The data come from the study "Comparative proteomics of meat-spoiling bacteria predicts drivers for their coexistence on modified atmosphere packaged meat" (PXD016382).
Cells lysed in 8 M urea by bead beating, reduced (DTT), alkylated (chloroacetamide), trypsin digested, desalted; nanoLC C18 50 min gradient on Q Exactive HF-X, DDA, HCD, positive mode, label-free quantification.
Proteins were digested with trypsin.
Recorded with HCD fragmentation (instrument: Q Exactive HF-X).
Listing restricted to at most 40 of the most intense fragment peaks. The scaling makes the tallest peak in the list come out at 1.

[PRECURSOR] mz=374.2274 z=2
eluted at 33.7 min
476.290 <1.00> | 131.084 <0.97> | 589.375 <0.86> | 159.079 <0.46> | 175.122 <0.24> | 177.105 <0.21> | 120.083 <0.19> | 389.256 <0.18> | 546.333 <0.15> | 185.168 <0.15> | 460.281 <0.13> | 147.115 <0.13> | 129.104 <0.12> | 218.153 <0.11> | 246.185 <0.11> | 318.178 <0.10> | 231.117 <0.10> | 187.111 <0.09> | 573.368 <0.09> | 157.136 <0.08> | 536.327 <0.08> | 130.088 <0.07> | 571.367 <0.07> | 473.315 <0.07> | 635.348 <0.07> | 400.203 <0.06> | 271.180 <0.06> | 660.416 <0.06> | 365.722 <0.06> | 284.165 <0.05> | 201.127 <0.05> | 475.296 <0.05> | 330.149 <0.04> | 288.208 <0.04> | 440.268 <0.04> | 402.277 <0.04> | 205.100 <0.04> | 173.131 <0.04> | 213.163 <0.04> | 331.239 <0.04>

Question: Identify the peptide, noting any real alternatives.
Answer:
* SALSTLR (0.99)

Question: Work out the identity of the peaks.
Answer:
ion	m/z
a2+	131.08
b2+	159.08
LS-CO internal	173.13
y1+	175.12
LS internal	201.13
y2-NH3+	271.18
y2+	288.21
y3+	389.26
y4+	476.29
y5-H2O+	571.37
y5+	589.38
y6+	660.42

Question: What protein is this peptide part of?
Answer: GTPase Era (era, A0AAW9JWF4, Carnobacterium maltaromaticum), residues 78 to 84; it is shared, with other genes numbering 1.

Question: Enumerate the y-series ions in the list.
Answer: y1, y2, y3, y4, y5 and y6.

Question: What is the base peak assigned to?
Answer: What appears at m/z 476.290 is y4+, namely the last 4 residues (STLR), charge 1+.